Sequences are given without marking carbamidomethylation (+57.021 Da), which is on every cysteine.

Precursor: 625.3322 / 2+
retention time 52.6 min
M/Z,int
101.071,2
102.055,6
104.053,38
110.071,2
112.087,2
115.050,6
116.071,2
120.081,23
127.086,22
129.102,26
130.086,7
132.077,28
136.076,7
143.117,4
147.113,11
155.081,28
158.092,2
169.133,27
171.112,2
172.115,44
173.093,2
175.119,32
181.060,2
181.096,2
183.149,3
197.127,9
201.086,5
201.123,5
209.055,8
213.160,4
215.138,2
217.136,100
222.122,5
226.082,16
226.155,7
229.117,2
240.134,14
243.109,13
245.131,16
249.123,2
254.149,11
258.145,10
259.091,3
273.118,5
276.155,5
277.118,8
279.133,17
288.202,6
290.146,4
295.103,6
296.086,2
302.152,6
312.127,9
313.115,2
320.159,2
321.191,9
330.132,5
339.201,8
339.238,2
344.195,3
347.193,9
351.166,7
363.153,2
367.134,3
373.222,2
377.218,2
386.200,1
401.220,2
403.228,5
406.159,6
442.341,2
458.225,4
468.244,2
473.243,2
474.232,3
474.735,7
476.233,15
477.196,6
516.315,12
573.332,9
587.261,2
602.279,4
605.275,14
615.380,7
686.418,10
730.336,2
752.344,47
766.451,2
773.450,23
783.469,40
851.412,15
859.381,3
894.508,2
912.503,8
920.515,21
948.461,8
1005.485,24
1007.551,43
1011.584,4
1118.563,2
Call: NQSFSAVLIDR
Assignment confidence: 99%
PTMs: none; Formula: C54H88N16O18; Monoisotopic mass: 1248.6463 Da; Intensity explained: 25%; Backbone bonds with an ion: 9 of 10; Protein: Bacterial surface antigen (D15) domain-containing protein (HMPREF9195_01958, A0AA87NLP9); Position in protein: 390-400; Neutral mass: 1248.650 Da
Marked peaks: {"immonium Q": 101.071, "immonium R-NH3": 112.087, "immonium F": 120.081, "y1-NH3": 158.092, "y1": 175.119, "b2-NH3": 226.082, "internal SAV-H2O": 240.134, "b2": 243.109, "internal SAV": 258.145, "y2-NH3": 273.118, "y2": 290.146, "b3-H2O": 312.127, "b3-NH3": 313.115, "y3-NH3": 386.200, "y3": 403.228, "y4": 516.315, "y5": 615.380, "y6": 686.418, "y7": 773.450, "y8": 920.515, "y9": 1007.551}
Probable co-eluting peptide: MLGPVFEEAEK, 2+, precursor 625.31. Ions: y1 147.113, b2 245.131, y2 276.155, b3 302.152, y3 347.193, y4 476.233, y5 605.275, y6 752.344, y7 851.412, y8 948.461, y9 1005.485, y10 1118.563

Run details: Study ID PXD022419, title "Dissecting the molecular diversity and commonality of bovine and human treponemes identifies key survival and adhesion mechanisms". The protein sample was treated with trypsin for digestion. The peptides were measured on Q Exactive.